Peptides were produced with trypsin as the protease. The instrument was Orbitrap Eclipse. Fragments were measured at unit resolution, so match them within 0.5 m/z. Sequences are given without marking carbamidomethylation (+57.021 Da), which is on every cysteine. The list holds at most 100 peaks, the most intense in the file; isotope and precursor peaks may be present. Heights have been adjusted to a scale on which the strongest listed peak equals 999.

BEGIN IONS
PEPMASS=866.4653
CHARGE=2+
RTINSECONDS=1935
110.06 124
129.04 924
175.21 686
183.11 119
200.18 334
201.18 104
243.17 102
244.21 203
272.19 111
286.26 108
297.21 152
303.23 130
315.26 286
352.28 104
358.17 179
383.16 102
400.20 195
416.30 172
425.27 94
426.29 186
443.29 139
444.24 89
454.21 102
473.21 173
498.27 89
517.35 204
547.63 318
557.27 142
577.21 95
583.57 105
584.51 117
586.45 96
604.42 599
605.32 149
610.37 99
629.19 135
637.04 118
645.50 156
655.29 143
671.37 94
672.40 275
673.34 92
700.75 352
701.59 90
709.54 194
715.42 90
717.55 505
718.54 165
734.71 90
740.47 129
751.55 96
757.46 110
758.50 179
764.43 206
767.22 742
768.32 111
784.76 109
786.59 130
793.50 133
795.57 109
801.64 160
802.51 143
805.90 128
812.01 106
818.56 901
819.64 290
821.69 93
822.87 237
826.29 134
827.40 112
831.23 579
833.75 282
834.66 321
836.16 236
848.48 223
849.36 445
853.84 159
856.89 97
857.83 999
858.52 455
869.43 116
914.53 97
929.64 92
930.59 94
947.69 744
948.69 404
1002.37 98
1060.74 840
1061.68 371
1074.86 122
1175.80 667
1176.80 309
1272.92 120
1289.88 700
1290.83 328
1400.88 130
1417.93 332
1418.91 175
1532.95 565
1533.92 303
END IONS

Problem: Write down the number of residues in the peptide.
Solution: It has 15 residues.

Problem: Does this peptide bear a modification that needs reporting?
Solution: The answer is no.

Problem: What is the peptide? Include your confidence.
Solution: {"AKDQNDLETLSTLKR": 0.99}

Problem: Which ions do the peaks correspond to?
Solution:
175.21,y1+ +R
303.23,y2+ +K
416.30,y3+ +L
517.35,y4+ +T
604.42,y5+ +S
717.55,y6+ +L
818.56,y7+ +T
947.69,y8+ +E
1060.74,y9+ +L
1175.80,y10+ +D
1289.88,y11+ +N
645.50,y11++
1417.93,y12+ +Q
709.54,y12++
1532.95,y13+ +D
767.22,y13++
831.23,y14++ +K
200.18,b2+ +AK
315.26,b3+ +D
443.29,b4+ +Q
557.27,b5+ +N
672.40,b6+ +D
914.53,b8+ +LE
286.26,y2-NH3+
586.45,y5-H2O+
929.64,y8-H2O+
930.59,y8-NH3+
1400.88,y12-NH3+
297.21,b3-H2O+
425.27,b4-H2O+
426.29,b4-NH3+
655.29,b6-NH3+
757.46,a7+
857.83,precursor-H2O++
605.32,y5+ isotope
673.34,b6+ isotope
718.54,y6+ isotope
819.64,y7+ isotope
948.69,y8+ isotope
1061.68,y9+ isotope
1176.80,y10+ isotope
1290.83,y11+ isotope
1418.91,y12+ isotope
1533.92,y13+ isotope

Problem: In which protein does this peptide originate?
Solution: Uncharacterized protein (TGME49_244470, S8GFE9), residues 1978 to 1992.

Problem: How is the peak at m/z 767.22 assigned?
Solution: The identity of the m/z 767.22 peak is y13++: the last 13 residues (DQNDLETLSTLKR), charge 2+.

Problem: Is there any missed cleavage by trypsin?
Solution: 2, namely after K2 and K14.

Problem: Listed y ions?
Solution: y1, y2, y3, y4, y5, y6, y7, y8, y9, y10, y11, y12, y13 and y14.